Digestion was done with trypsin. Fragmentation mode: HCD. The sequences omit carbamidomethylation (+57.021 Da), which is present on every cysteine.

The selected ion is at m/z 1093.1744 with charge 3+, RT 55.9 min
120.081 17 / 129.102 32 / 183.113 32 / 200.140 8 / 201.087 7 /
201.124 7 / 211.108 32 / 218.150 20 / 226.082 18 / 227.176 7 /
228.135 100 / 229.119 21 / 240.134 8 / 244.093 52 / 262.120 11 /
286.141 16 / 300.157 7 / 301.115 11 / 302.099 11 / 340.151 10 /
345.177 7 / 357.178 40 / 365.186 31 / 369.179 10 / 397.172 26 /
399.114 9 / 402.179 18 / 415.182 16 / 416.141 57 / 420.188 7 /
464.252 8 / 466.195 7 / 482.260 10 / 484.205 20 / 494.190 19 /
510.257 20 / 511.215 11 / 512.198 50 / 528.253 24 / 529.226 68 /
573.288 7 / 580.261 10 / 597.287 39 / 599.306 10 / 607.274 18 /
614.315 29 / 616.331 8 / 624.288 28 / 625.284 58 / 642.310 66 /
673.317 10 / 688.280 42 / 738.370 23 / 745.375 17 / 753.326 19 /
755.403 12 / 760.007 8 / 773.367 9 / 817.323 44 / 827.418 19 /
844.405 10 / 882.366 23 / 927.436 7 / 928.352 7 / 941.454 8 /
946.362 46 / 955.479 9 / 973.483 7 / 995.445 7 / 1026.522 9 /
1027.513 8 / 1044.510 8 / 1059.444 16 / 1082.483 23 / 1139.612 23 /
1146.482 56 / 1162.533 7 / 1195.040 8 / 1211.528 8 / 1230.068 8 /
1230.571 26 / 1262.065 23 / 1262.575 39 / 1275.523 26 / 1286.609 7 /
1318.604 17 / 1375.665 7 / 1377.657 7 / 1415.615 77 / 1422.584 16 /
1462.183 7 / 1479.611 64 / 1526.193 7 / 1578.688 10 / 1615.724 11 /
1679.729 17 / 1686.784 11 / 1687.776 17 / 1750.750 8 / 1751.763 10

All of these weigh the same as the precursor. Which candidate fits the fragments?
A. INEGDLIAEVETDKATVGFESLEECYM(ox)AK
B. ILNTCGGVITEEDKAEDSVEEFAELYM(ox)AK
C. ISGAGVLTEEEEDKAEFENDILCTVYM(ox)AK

INEGDLIAEVETDKATVGFESLEECYM(ox)AK, candidate A.

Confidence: confident
Explained peaks:
* 218.150 = y2
* 365.186 = y3
* 528.253 = y4
* 688.280 = y5
* 817.323 = y6
* 946.362 = y7
* 1059.444 = y8
* 1146.482 = y9
* 1275.523 = y10
* 1422.584 = y11
* 1479.611 = y12
* 1578.688 = y13
* 1679.729 = y14
* 1750.750 = y15
* 1262.065 = y22 2+
* 1318.604 = y23 2+
* 228.135 = b2
* 357.178 = b3
* 529.226 = b5
* 642.310 = b6
* 755.403 = b7
* 955.479 = b9
* 1375.665 = b25 2+
* 129.102 = y1-H2O
* 201.124 = y2-NH3
* 464.252 = y4-CH4SO
* 753.326 = y6-CH4SO
* 882.366 = y7-CH4SO
* 928.352 = y7-H2O
* 995.445 = y8-CH4SO
* 1082.483 = y9-CH4SO
* 1211.528 = y10-CH4SO
* 1415.615 = y12-CH4SO
* 1615.724 = y14-CH4SO
* 1230.068 = y22-CH4SO 2+
* 211.108 = b2-NH3
* 340.151 = b3-NH3
* 397.172 = b4-NH3
* 511.215 = b5-H2O
* 512.198 = b5-NH3
* 624.288 = b6-H2O
* 625.284 = b6-NH3
* 738.370 = b7-NH3
* 1286.609 = b24-H2O 2+
* 200.140 = a2
* 614.315 = a6
* 201.087 = internal-AE
* 226.082 = internal-NE-H2O
* 227.176 = internal-LI
* 229.119 = internal-DL
* 244.093 = internal-NE
* 286.141 = internal-GDL
* 300.157 = internal-AEV
* 301.115 = internal-NEG
* 302.099 = internal-EGD
* 345.177 = internal-TDK
* 415.182 = internal-EGDL
* 416.141 = internal-NEGD
* 120.081 = F immonium
* 1262.575 = y22 2+ 13C
* 1751.763 = y15 13C